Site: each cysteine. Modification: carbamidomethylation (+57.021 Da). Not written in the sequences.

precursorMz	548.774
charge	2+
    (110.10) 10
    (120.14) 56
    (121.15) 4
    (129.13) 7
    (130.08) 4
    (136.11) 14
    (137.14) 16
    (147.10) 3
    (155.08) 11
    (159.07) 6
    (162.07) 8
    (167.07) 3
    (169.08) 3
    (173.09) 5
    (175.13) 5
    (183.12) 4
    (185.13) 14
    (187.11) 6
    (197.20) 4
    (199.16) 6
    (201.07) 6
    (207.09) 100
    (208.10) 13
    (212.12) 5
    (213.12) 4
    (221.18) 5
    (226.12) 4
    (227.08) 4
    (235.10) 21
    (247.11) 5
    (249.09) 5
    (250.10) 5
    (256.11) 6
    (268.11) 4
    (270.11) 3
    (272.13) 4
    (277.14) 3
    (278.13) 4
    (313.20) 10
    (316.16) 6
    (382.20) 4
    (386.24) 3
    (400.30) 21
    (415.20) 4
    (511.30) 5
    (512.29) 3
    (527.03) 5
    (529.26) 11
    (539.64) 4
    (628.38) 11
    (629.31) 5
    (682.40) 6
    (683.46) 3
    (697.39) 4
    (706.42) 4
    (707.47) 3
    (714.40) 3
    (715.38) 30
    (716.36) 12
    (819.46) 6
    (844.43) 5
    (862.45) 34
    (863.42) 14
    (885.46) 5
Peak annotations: a2 = 207.09 | imm F = 120.14 | y8 = 862.45 | y7 = 715.38 | b2 = 235.10 | y4 = 400.30 | y1-H2O = 137.14 | y8 13C = 863.42 | y7 13C = 716.36 | y5 = 529.26 | y6 = 628.38 | y1 = 155.08 | y3 = 313.20 | y8-H2O = 844.43 | y5-H2O = 511.30 | y6 13C = 629.31
Proposed sequence: SFFSVESGTK(+8.01)
ID confidence: 0.99
Formula: C43[13C]6H73N9[15N]2O17; Bond coverage: 7 of 9; Species: Homo sapiens; Measured neutral mass: 1095.533 Da; Residues whose order the peaks leave open: S1-F2, G8-T9

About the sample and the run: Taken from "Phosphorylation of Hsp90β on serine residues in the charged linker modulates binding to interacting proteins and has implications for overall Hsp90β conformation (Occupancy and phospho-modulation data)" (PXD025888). The material is from Homo sapiens. What were the spectra measured on? Orbitrap Fusion. MS2 resolution: low (0.5 m/z tolerance).